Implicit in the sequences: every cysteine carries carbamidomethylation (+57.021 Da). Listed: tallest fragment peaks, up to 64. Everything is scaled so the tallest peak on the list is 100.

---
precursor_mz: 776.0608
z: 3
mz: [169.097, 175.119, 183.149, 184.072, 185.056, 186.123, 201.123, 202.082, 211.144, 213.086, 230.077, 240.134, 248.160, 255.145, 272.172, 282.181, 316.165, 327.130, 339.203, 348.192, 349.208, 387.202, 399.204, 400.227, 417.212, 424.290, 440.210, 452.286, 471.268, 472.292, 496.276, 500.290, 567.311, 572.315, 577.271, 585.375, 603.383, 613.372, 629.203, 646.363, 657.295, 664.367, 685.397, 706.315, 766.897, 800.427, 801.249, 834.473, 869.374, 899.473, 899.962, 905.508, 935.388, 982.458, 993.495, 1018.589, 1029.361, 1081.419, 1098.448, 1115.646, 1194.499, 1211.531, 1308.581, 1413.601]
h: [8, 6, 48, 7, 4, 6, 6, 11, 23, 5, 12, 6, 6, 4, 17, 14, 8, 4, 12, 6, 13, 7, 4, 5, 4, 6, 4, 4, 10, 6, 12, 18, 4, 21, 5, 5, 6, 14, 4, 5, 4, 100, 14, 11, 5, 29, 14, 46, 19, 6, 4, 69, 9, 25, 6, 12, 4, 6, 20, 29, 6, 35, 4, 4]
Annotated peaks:
  169.097 internal PA
  183.149 internal LP-28
  202.082 a2
  211.144 internal LP
  213.086 internal DP
  230.077 b2
  248.160 y2
  282.181 internal PIA
  316.165 internal PAF
  327.130 b3
  339.203 internal PIAG
  349.208 y3
  417.212 internal PAFT
  452.286 internal PIAGL
  496.276 y4
  567.311 y5
  577.271 internal PDLNH
  664.367 y6
  706.315 internal PDLNHE
  834.473 y8
  905.508 y9
  935.388 b8
  1018.589 y10
  1081.419 b9-17
  1098.448 b9
  1115.646 y11
  1194.499 b10-17
  1211.531 b10
  1308.581 b11
Candidates, best first:
1. NDPDLNHEYLPIAGLPAFTTK, probability 99%
Modifications: none
Calculated mass: 2325.1641 Da
Error: -1.5 ppm
Bonds covered: 13 of 20
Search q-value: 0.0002

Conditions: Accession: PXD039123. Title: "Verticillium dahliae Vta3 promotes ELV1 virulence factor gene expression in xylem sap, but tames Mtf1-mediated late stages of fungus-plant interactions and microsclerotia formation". Sample species: Verticillium dahliae JR2. Sample conditions: strain: JR2; material: mycelium; medium: potato dextrose medium; time: 5 days growth; extract: GFP-Trap pull-down eluate. Proteolysis: trypsin. MS instrument: Q Exactive HF. Fragment peaks have been charge-reduced to 1+ wherever their charge could be determined.